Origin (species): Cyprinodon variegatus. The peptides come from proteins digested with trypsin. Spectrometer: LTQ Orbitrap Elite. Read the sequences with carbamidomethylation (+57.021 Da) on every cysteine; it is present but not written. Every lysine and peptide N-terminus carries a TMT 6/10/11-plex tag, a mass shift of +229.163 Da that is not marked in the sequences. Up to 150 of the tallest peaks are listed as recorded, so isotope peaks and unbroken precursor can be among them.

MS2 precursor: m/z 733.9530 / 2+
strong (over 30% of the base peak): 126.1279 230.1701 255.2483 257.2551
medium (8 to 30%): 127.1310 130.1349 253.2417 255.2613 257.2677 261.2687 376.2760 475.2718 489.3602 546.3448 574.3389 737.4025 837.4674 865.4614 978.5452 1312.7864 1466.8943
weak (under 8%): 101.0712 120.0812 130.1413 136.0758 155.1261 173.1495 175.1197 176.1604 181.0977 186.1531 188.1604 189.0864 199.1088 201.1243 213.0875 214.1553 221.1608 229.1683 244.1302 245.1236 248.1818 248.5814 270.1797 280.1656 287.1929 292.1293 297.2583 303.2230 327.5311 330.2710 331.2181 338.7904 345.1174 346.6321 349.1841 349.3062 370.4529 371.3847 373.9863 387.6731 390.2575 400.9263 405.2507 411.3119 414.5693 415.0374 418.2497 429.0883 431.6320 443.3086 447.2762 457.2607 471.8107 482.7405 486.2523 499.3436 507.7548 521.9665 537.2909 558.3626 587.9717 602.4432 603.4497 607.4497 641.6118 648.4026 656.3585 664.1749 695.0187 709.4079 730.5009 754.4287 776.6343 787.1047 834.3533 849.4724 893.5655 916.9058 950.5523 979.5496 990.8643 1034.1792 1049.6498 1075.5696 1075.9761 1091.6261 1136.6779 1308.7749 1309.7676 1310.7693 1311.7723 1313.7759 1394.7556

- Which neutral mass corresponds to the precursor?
  By the relation M = (m/z − 1.00728) × 2, M is 1465.891 Da.

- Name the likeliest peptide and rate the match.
  1) TSGVYQLLK 0.99

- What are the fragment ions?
  126.1279 [reporter] | 230.1701 [tag ion] | 127.1310 [reporter] | 865.4614 [b6] | 574.3389 [b4] | 1466.8943 [p] | 737.4025 [b5] | 546.3448 [a4] | 475.2718 [b3] | 376.2760 [y1] | 130.1349 [reporter] | 837.4674 [a6] | 489.3602 [y2] | 978.5452 [b7] | 602.4432 [y3] | 331.2181 [b1] | 130.1413 [reporter] | 709.4079 [a5] | 893.5655 [y5] | 136.0758 [immonium Y] | 303.2230 [a1] | 730.5009 [y4] | 418.2497 [b2] | 390.2575 [a2] | 1136.6779 [y8] | 1091.6261 [b8] | 244.1302 [SGV internal] | 950.5523 [a7] | 447.2762 [a3] | 1049.6498 [y7] | 101.0712 [immonium Q] | 457.2607 [b3-18] | 979.5496 [b7 M+1] | 603.4497 [y3 M+1]

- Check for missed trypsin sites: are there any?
  Missed sites: 0.